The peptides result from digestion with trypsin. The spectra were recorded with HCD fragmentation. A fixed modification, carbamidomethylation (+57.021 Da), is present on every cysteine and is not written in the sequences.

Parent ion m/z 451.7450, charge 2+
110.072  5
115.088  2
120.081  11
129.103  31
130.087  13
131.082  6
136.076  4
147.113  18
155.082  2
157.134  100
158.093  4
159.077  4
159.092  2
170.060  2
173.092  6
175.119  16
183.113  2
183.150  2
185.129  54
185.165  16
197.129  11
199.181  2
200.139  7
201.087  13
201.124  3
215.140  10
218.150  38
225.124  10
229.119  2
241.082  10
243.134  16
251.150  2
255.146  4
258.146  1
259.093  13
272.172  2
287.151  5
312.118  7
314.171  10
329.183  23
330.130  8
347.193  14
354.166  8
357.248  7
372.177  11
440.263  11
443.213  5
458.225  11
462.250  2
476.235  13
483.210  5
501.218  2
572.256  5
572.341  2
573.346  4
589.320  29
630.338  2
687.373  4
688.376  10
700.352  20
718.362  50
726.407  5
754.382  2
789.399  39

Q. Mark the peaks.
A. 129.103 is y1-H2O; 130.087 is y1-NH3; 147.113 is y1; 157.134 is a2; 173.092 is internal-AQ[Deamidated]-CO; 185.129 is b2; 200.139 is y2-H2O; 201.087 is internal-AQ[Deamidated]; 201.124 is y2-NH3; 215.140 is internal-Q[Deamidated]L-CO; 218.150 is y2; 241.082 is internal-EE-H2O; 243.134 is internal-Q[Deamidated]L; 259.093 is internal-EE; 312.118 is internal-EEA-H2O; 314.171 is b3; 329.183 is y3-H2O; 330.130 is internal-EEA; 347.193 is y3; 354.166 is internal-Q[Deamidated]LE-H2O; 372.177 is internal-Q[Deamidated]LE; 443.213 is internal-AQ[Deamidated]LE; 458.225 is y4-H2O; 476.235 is y4; 501.218 is internal-Q[Deamidated]LEE; 589.320 is y5; 700.352 is y6-H2O; 718.362 is y6; 789.399 is y7

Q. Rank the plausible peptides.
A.
1) LAQ[Deamidated]LEEAK, probability 99%

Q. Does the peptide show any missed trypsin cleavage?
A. Zero.